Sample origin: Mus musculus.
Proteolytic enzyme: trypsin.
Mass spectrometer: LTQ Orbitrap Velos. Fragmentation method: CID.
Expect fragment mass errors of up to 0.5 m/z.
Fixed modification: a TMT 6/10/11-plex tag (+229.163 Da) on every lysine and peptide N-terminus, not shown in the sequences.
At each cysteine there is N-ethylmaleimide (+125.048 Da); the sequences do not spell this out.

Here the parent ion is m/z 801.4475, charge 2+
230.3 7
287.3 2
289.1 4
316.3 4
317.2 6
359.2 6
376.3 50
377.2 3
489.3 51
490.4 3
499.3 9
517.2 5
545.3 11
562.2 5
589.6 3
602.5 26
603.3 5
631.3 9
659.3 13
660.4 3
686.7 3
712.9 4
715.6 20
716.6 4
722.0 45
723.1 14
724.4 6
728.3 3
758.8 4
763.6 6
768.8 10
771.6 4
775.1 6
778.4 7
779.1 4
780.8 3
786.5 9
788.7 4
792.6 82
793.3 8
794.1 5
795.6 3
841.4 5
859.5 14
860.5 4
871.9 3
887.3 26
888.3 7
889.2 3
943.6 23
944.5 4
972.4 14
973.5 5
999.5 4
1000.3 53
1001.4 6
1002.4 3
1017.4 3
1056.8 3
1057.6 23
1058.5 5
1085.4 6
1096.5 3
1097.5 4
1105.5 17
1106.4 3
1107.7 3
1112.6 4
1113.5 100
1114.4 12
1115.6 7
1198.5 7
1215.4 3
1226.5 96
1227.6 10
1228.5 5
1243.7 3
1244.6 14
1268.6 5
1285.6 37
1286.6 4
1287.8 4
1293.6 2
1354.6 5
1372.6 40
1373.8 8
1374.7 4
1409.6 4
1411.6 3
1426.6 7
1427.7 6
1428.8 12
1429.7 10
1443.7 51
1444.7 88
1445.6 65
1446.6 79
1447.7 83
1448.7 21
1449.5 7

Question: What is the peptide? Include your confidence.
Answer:
#1 SCNCLLLK [99%]

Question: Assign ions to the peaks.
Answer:
289.1: a1
317.2: b1
359.2: y1-NH3
376.3: y1
377.2: y1 isotope
489.3: y2
490.4: y2 isotope
517.2: a2
545.3: b2
602.5: y3
603.3: y3 isotope
631.3: a3
659.3: b3
660.4: b3 isotope
715.6: y4
716.6: y4 isotope
792.6: precursor-H2O++
887.3: b4
888.3: b4 isotope
943.6: y5
944.5: y5 isotope
972.4: a5
1000.3: b5
1001.4: b5 isotope
1057.6: y6
1058.5: y6 isotope
1096.5: b6-NH3
1113.5: b6
1114.4: b6 isotope
1226.5: b7
1227.6: b7 isotope
1268.6: y7-NH3
1285.6: y7
1286.6: y7 isotope

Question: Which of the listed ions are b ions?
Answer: b1, b2, b3, b4, b5, b6 and b7.

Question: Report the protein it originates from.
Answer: Alpha-enolase (Eno1, P17182), residues 336 to 343.

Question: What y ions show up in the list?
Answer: y1, y2, y3, y4, y5, y6 and y7.